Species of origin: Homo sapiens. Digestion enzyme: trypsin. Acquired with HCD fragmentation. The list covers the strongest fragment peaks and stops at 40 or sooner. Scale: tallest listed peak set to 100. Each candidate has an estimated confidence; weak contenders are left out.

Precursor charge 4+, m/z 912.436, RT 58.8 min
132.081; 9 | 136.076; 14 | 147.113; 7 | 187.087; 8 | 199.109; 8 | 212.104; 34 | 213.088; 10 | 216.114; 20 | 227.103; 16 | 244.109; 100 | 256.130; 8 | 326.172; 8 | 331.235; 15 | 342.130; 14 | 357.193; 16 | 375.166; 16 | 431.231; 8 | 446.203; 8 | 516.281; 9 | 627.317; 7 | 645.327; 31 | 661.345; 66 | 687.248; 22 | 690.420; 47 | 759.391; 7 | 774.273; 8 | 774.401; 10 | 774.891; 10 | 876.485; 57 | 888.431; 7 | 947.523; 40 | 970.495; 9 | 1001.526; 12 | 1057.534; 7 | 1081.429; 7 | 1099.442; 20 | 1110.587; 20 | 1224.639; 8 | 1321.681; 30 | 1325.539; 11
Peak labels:
Imm-Y 136.076
y1 147.113
internal EP-28 199.109
internal PN 212.104
internal PD 213.088
a2 216.114
internal EP 227.103
b2 244.109
internal PAS 256.130
internal PLD 326.172
y3 331.235
internal PDE 342.130
b3 357.193
internal PNY 375.166
internal PYVA 431.231
internal PNYA 446.203
internal PASFL 516.281
internal PASFLE 645.327
y12^2 661.345
internal PDETED 687.248
y6 690.420
b7 759.391
y14^2 774.401
y8 876.485
y9 947.523
y10 1110.587
y11 1224.639
y12 1321.681
Potential peptides:
  GWIPASFLEPLDSPDETEDPEPNYAGEPYVAIK (prob. 0.90)
Mods: none | Molecular formula: C167H240N36O56 | Calculated mass: 3645.7039 Da | Bonds covered: 12 of 32 | Precursor neutral mass: 3645.715 Da | Order not fixed by the main ion series: G1-W2, P4-F7, L8-D19, P20-E21, G26-E27, P28-V30, A31-I32